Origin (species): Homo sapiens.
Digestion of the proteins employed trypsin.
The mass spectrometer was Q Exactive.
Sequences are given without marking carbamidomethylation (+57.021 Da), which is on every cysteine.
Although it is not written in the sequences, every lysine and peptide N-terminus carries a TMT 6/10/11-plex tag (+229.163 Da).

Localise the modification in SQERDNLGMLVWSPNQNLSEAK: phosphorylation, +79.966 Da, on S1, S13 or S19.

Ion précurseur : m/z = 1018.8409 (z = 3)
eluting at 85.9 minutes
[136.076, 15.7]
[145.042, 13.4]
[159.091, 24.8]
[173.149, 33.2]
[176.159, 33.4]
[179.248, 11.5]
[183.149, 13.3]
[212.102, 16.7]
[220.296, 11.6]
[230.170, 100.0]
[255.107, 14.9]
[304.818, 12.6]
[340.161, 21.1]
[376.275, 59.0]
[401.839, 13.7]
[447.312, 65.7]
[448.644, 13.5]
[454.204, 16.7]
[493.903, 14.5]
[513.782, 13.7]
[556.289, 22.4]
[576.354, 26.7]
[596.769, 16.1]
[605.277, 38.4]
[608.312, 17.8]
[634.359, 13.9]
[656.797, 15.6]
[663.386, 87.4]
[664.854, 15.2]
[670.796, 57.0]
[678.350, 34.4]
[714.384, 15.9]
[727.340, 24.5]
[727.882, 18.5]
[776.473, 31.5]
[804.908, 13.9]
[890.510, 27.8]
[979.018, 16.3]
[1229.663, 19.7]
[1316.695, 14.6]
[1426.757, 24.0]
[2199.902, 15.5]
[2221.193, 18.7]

It sits on S1: S[Phospho]QERDNLGMLVWSPNQNLSEAK. Ion(s) b8^2+ at 605.277, b9^2+ at 670.796 and b10^2+ at 727.340: match for S1, no match for S13. ion(s): b8^2+ at 605.277, y4 at 663.386 and b9^2+ at 670.796 | fits: S1 | does not fit: S19.

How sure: 99%
What each peak is:
m/z 159.091: imm W
m/z 212.102: internal-PN
m/z 230.170: tag ion
m/z 340.161: internal-PNQ
m/z 376.275: y1
m/z 447.312: y2
m/z 454.204: b5-H2O^2+
m/z 556.289: b3-H3PO4
m/z 576.354: y3
m/z 596.769: b8-NH3^2+
m/z 605.277: b8^2+
m/z 663.386: y4
m/z 670.796: b9^2+
m/z 678.350: b10-H3PO4^2+
m/z 727.340: b10^2+
m/z 727.882: b11-H3PO4^2+
m/z 776.473: y5
m/z 890.510: y6
m/z 1229.663: y9
m/z 1316.695: y10